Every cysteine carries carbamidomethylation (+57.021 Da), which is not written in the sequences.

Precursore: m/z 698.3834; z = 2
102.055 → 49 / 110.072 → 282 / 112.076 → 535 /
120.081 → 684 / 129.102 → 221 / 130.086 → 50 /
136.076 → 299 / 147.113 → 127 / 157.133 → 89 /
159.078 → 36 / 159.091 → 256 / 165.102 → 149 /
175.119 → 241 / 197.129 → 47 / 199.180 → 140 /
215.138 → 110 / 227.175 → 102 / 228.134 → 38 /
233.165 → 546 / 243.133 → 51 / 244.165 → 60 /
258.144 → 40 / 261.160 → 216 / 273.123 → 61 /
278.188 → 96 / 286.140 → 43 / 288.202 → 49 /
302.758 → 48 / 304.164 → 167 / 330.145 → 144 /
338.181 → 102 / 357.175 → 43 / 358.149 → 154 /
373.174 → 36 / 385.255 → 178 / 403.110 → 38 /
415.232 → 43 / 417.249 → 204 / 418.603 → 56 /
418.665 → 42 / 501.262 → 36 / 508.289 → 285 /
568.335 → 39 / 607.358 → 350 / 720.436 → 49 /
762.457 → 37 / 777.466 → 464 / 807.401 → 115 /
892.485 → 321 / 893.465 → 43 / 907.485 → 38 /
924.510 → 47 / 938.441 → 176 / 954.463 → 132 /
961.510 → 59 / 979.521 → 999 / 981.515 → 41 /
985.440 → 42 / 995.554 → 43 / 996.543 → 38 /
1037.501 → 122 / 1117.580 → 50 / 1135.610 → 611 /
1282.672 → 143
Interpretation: IFK[+27.9949]SDGIVGLYR
Chance of being right: 90%
Mods: formylation on K3
Elemental formula: C65H102N16O18
Monoisotopic mass: 1394.7558 Da
Mass error: -2.5 ppm
Share of listed intensity explained: 57%
Backbone bonds with an ion: 10 of 11
Species: Drosophila melanogaster
Precursor neutral mass: 1394.752 Da
Order not shown by the fragments: G9-L10
Peak assignments:
102.055 → 49 <unknown> / 110.072 → 282 <unknown> / 112.076 → 535 <unknown> /
120.081 → 684 <Imm-F> / 129.102 → 221 <unknown> / 130.086 → 50 <unknown> /
136.076 → 299 <Imm-Y> / 147.113 → 127 <unknown> / 157.133 → 89 <unknown> /
159.078 → 36 <unknown> / 159.091 → 256 <unknown> / 165.102 → 149 <unknown> /
175.119 → 241 <y1> / 197.129 → 47 <unknown> / 199.180 → 140 <unknown> /
215.138 → 110 <unknown> / 227.175 → 102 <unknown> / 228.134 → 38 <unknown> /
233.165 → 546 <a2> / 243.133 → 51 <unknown> / 244.165 → 60 <unknown> /
258.144 → 40 <unknown> / 261.160 → 216 <b2> / 273.123 → 61 <unknown> /
278.188 → 96 <unknown> / 286.140 → 43 <int. DGI> / 288.202 → 49 <unknown> /
302.758 → 48 <unknown> / 304.164 → 167 <int. FK[+27.9949]> / 330.145 → 144 <unknown> /
338.181 → 102 <y2> / 357.175 → 43 <unknown> / 358.149 → 154 <unknown> /
373.174 → 36 <int. SDGI> / 385.255 → 178 <unknown> / 403.110 → 38 <unknown> /
415.232 → 43 <unknown> / 417.249 → 204 <b3> / 418.603 → 56 <unknown> /
418.665 → 42 <unknown> / 501.262 → 36 <unknown> / 508.289 → 285 <y4> /
568.335 → 39 <unknown> / 607.358 → 350 <y5> / 720.436 → 49 <y6> /
762.457 → 37 <unknown> / 777.466 → 464 <y7> / 807.401 → 115 <unknown> /
892.485 → 321 <y8> / 893.465 → 43 <unknown> / 907.485 → 38 <unknown> /
924.510 → 47 <unknown> / 938.441 → 176 <unknown> / 954.463 → 132 <unknown> /
961.510 → 59 <y9-H2O> / 979.521 → 999 <y9> / 981.515 → 41 <unknown> /
985.440 → 42 <unknown> / 995.554 → 43 <unknown> / 996.543 → 38 <unknown> /
1037.501 → 122 <unknown> / 1117.580 → 50 <unknown> / 1135.610 → 611 <y10> /
1282.672 → 143 <y11>

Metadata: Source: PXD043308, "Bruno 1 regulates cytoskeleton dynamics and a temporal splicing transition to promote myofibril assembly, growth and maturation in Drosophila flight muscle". The sample comes from Drosophila melanogaster. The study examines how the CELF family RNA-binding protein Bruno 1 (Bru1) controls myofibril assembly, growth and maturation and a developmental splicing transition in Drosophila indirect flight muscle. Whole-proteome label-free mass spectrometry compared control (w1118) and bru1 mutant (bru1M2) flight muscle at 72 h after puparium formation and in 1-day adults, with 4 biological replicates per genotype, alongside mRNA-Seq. Sample conditions: material: flight muscle. Protease used: trypsin. Setup: Q Exactive HF, HCD.